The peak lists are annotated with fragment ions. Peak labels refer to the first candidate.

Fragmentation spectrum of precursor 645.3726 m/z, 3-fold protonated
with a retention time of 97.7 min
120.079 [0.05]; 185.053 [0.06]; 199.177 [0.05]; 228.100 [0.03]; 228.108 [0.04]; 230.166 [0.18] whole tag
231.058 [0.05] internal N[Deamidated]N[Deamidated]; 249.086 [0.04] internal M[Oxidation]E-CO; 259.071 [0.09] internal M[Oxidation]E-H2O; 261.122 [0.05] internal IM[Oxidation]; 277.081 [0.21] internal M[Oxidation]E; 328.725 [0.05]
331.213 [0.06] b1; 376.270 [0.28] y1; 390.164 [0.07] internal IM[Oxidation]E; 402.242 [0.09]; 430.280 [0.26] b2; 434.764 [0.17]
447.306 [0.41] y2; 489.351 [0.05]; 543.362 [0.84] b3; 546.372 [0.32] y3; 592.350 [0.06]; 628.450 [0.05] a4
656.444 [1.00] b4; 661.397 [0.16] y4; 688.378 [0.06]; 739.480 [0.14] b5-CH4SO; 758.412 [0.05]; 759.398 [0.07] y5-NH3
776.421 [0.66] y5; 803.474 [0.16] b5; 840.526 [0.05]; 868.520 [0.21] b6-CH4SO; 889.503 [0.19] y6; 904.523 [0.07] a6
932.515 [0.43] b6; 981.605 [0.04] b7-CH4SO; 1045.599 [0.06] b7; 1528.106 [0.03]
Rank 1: [TMT6plex]-TVLIM[Oxidation]ELIN[Deamidated]N[Deamidated]VAK[TMT6plex] [0.99]
Formula: C81[13C]8H154N16[15N]2O26S
Theoretical neutral mass: 1933.1211 Da
Explained intensity: 88%
Bond coverage: 12 of 12
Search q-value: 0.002
Protein: ATP synthase F(1) complex catalytic subunit beta, mitochondrial (Atp5f1b, P56480)
Position in protein: 213-225
Protein's organism: Mus musculus
Stretches of unproven order: none

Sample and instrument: The sample comes from Mus musculus. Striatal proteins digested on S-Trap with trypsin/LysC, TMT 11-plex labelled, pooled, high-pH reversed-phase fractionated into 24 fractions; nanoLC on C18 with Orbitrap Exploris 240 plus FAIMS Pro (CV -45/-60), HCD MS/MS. Proteins were cut into peptides with trypsin. The spectra come from Orbitrap Exploris 240, and fragmentation was by HCD.